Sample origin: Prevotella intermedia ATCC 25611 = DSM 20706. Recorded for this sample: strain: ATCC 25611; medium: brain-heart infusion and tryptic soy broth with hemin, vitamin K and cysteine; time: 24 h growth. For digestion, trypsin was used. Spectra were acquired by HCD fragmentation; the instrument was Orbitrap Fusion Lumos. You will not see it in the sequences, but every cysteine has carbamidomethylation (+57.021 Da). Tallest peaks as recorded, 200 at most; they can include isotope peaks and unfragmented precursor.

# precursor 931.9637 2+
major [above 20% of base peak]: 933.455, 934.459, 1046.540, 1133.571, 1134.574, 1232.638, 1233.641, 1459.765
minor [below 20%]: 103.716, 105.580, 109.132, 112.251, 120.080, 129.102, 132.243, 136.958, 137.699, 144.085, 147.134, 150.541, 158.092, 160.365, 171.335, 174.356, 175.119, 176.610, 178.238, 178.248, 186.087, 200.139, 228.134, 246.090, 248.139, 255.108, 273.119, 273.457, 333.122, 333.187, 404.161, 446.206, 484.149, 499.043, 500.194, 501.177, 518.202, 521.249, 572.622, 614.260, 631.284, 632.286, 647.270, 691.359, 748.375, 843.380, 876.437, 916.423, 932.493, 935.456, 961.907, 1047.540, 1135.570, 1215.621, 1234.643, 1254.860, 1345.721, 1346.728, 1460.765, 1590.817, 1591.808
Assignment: NASMNIVSIGQGGLGMGTR
Confidence: almost certain
Modifications: none
Molecular formula: C75H131N25O26S2
Matched intensity: 71%
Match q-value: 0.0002
Observed mass: 1861.913 Da
Peaks accounted for: 158.092 (a2), 175.119 (y1), 186.087 (b2), 200.139 (NI-CO internal), 228.134 (NI internal), 246.090 (MN internal), 255.108 (b3-H2O), 273.119 (b3), 333.122 (SMN internal), 333.187 (y3), 404.161 (b4), 446.206 (SMNI internal), 500.194 (b5-H2O), 501.177 (b5-NH3), 518.202 (b5), 521.249 (y5), 614.260 (b6-NH3), 631.284 (b6), 632.286 (b6 isotope), 691.359 (y7), 748.375 (y8), 876.437 (y9), 916.423 (y10-NH3), 1046.540 (y11), 1047.540 (y11 isotope), 1133.571 (y12), 1134.574 (y12 isotope), 1135.570 (y12 2nd isotope), 1215.621 (y13-NH3), 1232.638 (y13), 1233.641 (y13 isotope), 1234.643 (y13 2nd isotope), 1345.721 (y14), 1346.728 (y14 isotope), 1459.765 (y15), 1460.765 (y15 isotope), 1590.817 (y16), 1591.808 (y16 isotope)